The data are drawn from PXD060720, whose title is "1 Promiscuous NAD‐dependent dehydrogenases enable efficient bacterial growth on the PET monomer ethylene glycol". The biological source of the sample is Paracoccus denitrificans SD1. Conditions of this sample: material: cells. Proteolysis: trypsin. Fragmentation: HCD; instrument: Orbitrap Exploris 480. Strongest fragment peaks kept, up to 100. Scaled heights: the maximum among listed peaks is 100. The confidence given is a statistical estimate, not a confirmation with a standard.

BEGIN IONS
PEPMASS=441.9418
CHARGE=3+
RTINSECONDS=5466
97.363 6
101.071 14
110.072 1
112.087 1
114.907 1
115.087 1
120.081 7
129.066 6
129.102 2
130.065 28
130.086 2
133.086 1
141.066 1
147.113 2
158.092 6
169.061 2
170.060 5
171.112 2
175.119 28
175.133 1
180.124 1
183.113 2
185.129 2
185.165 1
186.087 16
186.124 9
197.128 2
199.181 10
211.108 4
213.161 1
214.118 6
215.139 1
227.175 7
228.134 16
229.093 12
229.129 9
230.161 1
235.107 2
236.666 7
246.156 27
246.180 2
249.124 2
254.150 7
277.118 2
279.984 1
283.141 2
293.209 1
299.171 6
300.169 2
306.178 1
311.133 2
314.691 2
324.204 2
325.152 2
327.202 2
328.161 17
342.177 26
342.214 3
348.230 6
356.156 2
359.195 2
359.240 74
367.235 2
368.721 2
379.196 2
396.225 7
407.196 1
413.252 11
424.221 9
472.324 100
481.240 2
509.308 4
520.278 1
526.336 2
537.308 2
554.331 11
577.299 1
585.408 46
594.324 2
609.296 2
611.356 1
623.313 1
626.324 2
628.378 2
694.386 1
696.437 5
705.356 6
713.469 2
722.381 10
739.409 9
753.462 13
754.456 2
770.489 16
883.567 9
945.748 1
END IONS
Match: INNVLGQILLAR - 99%
Calculated mass: 1322.8034 Da | Precursor error: +0.1 ppm | Cleavages seen: 10 of 11 | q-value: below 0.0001 | From protein: Tryptophan synthase beta chain (trpB, A1B8L3) | Order not fixed by the main ion series: I1-N2
Marked peaks: y4 = 472.32 | y3 = 359.24 | y5 = 585.41 | y1 = 175.12 | y2 = 246.16 | b3 = 342.18 | internal NNV = 328.16 | b2 = 228.13 | y7 = 770.49 | internal GQ = 186.09 | immonium Q = 101.07 | y7-NH3 = 753.46 | internal NN = 229.09 | b5 = 554.33 | internal IL-CO = 199.18 | b7-NH3 = 722.38 | y2-NH3 = 229.13 | b7 = 739.41 | internal NV-CO = 186.12 | y8 = 883.57 | b4-NH3 = 424.22 | internal IL = 227.18 | y4(2+) = 236.67 | y1-NH3 = 158.09 | internal NV = 214.12 | internal LGQ = 299.17 | y6-NH3 = 696.44 | b2-NH3 = 211.11 | y3-NH3 = 342.21 | y6 = 713.47 | b5-NH3 = 537.31 | b6-NH3 = 594.32 | a5 = 526.34 | b3-NH3 = 325.15 | internal LA = 185.13 | internal LG = 171.11 | internal NVL = 327.20 | b6 = 611.36 | internal VL-CO = 185.17 | internal VL = 213.16 | y5(2+) = 293.21 | immonium R-NH3 = 112.09 | y3(2+) = 180.12